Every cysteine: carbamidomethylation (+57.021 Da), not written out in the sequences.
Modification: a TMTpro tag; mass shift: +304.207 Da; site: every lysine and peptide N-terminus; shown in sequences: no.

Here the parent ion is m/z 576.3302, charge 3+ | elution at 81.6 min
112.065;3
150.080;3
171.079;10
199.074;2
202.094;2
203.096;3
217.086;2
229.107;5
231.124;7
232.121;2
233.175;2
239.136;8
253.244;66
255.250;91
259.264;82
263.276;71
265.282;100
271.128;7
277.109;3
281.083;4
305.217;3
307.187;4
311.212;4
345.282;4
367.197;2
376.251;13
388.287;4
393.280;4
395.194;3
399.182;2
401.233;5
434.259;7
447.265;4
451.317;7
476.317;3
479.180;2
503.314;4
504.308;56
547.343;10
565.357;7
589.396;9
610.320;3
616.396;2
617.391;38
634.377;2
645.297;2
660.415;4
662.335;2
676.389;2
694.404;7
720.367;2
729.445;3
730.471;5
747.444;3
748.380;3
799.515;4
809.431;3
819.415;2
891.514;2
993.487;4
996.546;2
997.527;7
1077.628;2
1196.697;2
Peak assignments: y1 +K at 451.317 | y2 +N at 565.357 | y3 +E at 694.404 | y4 +D at 809.431 | b1 +A at 376.251 | b2 +Q at 504.308 | b3 +I at 617.391 | b4 +I at 730.471 | y3-H2O at 676.389 | a2 at 476.317 | a3 at 589.396
Interpretation: AQIISTDENK (confidence 99%)
Mods: only the fixed ones | Formula: C62[13C]14H129N15[15N]4O25 | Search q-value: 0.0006 | Neutral mass: 1725.969 Da | Residues the ladder does not order: S5-T6

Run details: The sample comes from Cricetulus griseus. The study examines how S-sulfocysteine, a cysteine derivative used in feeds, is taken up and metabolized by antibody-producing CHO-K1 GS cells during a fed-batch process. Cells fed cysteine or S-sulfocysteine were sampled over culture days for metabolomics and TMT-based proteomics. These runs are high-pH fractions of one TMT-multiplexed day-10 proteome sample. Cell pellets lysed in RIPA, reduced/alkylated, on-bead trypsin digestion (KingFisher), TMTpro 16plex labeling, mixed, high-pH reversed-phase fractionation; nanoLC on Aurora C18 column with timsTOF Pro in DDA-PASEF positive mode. Sample conditions: run type: fraction series; strain: CHO-K1 GS; material: cells; extract: tryptic peptides, high pH reversed-phase fraction; fraction: fraction 2. Peptides were produced with trypsin as the protease. Acquisition instrument: timsTOF Pro.